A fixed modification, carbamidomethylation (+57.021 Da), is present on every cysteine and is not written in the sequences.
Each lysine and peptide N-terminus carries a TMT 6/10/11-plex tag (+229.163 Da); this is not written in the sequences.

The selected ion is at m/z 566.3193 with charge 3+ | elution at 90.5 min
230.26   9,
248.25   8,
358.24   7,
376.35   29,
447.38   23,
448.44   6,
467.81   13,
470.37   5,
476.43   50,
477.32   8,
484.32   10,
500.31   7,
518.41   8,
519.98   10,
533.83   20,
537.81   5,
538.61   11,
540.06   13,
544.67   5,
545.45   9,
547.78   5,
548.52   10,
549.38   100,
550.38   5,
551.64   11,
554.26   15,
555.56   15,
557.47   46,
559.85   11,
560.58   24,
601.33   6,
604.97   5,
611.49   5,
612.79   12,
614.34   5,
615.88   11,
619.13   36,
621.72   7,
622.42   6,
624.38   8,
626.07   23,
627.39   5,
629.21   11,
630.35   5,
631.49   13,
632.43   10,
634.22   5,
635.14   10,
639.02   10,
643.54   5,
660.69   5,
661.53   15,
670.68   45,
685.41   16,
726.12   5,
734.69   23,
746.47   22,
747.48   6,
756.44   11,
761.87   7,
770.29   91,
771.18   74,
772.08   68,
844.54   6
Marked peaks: none
Proposed peptide: no peptide assigned
Measured neutral mass: 1695.936 Da

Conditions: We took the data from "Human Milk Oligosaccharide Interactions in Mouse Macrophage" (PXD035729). The sample was taken from Mus musculus. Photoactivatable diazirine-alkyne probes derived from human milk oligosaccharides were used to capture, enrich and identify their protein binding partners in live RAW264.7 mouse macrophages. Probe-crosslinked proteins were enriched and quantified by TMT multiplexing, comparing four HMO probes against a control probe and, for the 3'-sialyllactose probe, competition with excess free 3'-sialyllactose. The sample: strain: RAW 264.7; material: macrophage cells; extract: streptavidin enrichment of probe-crosslinked proteins. Enzymatic digestion was performed using trypsin. Fragmentation method: CID. Fragment m/z values are accurate only to about 0.5.